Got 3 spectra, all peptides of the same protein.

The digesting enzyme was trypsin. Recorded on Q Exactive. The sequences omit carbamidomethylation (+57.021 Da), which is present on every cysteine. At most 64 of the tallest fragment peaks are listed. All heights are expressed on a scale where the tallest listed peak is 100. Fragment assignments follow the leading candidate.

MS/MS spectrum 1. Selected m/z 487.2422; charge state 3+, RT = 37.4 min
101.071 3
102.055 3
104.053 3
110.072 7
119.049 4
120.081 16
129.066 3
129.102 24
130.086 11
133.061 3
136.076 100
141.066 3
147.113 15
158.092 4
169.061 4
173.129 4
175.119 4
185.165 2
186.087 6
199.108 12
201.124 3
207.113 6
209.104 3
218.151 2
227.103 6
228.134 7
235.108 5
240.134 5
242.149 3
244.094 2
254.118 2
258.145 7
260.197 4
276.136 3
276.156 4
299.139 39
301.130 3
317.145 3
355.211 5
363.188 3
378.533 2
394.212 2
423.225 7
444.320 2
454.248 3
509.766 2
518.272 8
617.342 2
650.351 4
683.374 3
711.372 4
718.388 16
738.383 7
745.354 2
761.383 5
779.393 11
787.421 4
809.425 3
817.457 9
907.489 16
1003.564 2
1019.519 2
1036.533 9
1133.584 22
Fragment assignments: 102.055: imm. E; 120.081: imm. F; 129.102: y1-H2O; 130.086: y1-NH3; 136.076: imm. Y; 147.113: y1; 199.108: PE-CO internal; 227.103: PE internal; 228.134: NI internal; 244.094: EN internal; 258.145: y2-H2O; 276.156: y2; 299.139: a2; 378.533: y9 3+; 423.225: y3; 454.248: y7 2+; 509.766: y8-H2O 2+; 650.351: y5; 711.372: PEKENI internal; 761.383: y6-H2O; 779.393: y6; 907.489: y7; 1036.533: y8; 1133.584: y9
Proposed sequence: YYPEKENIFEK 0.99
Probably mixed in: GQGTLSVVTVYHAK, charge 3, m/z 487.27; its peaks: 186.087: b2; 218.151: y2; 355.211: y3; 518.272: y4; 617.342: y5; 718.388: y6; 817.457: y7; 1003.564: y9

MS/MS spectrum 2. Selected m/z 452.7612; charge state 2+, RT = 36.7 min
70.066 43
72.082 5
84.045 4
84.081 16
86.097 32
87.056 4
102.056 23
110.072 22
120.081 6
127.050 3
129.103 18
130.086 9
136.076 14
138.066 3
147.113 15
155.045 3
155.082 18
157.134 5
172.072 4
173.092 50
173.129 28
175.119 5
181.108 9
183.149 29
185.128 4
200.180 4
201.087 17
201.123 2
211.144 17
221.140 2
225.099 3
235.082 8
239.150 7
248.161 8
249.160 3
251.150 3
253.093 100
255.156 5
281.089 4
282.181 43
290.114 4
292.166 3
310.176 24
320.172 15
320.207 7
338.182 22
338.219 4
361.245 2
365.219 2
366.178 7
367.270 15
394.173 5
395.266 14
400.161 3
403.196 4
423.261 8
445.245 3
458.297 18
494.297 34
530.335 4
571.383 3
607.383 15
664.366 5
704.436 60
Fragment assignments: 70.066: imm. P; 84.045: imm. E-H2O; 84.081: imm. K-NH3; 86.097: imm. L/I; 102.056: imm. E; 129.103: y1-H2O; 130.086: y1-NH3; 136.076: imm. Y; 147.113: y1; 173.092: a2; 201.087: b2; 282.181: PIA internal; 292.166: y2-H2O; 310.176: y2; 395.266: PIAI internal; 423.261: y3; 494.297: y4; 607.383: y5; 704.436: y6
Proposed sequence: AEPIAIYK 0.99

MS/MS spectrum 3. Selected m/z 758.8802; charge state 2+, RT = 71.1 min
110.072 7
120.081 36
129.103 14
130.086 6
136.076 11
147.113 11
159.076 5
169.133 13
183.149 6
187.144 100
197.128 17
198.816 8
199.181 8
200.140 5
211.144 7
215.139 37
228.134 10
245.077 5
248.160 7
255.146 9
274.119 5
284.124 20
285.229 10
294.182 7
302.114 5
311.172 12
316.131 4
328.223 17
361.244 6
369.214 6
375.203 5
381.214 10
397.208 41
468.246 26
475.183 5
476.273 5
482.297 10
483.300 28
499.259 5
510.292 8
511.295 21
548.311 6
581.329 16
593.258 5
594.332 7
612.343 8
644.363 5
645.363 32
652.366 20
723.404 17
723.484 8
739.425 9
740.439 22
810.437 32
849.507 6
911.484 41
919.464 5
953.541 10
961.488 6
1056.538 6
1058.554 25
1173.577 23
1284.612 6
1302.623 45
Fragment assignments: 120.081: imm. F; 129.103: y1-H2O; 130.086: y1-NH3; 147.113: y1; 159.076: SA internal; 187.144: a2; 197.128: b2-H2O; 215.139: b2; 245.077: ED internal; 294.182: y2; 381.214: y3; 397.208: y8-NH3 2+; 468.246: y4; 581.329: y5; 652.366: y6; 723.404: y7; 810.437: y8; 911.484: y9; 1058.554: y10; 1173.577: y11; 1284.612: y12-H2O; 1302.623: y12
Proposed sequence: TLEDFTSAALSSFK 0.99

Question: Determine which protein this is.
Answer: Uncharacterized protein (FUT82_00250, A0A0B7H3D7, Treponema phagedenis).

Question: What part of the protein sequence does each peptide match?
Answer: AEPIAIYK (192-199), TLEDFTSAALSSFK (226-239), YYPEKENIFEK (374-384).

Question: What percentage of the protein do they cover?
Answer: Sequence coverage: 33/609 residues, 5%.